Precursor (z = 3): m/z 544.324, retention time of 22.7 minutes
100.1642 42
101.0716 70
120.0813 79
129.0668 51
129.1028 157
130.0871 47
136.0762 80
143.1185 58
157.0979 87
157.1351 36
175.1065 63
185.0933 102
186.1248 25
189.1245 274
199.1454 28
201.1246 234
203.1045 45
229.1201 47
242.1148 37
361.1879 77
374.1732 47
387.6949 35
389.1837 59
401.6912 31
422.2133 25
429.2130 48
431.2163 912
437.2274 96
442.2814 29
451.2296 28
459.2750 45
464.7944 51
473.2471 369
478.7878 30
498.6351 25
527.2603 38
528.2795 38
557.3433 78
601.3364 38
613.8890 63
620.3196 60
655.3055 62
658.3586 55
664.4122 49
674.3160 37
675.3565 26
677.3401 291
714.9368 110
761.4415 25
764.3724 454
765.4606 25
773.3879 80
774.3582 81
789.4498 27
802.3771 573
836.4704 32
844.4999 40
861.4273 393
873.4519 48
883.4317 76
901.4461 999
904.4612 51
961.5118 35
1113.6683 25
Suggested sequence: TTTTIGLVEGLGKRGK
Confidence: probable
Lower-ranked matches: none in contention
Modifications: none; Molecular formula: C70H127N21O23; Intensity explained: 11%; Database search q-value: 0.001; From protein: Formate--tetrahydrofolate ligase (fhs, A0A1M6DXT7); Protein positions: 80-95
Peak identities: y8 844.4999; y11++ 557.3433; y12++ 613.8890; y13++ 664.4122; y14++ 714.9368; y15++ 765.4606; b2 203.1045; y1-H2O 129.1028; y1-NH3 130.0871; y2-H2O 186.1248; b2-H2O 185.0933; a2 175.1065

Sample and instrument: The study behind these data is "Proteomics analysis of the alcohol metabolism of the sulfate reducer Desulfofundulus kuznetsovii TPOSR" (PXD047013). Organism of origin: Desulfofundulus sp. TPOSR. Experimental condition: strain: TPOSR (DSM 110707); genome: GCF_011393055.1; material: cells; treatment: methanol (20 mM) as electron donor; time: mid-exponential phase. The protease here was trypsin. Recorded with HCD fragmentation (instrument: Orbitrap Exploris 480).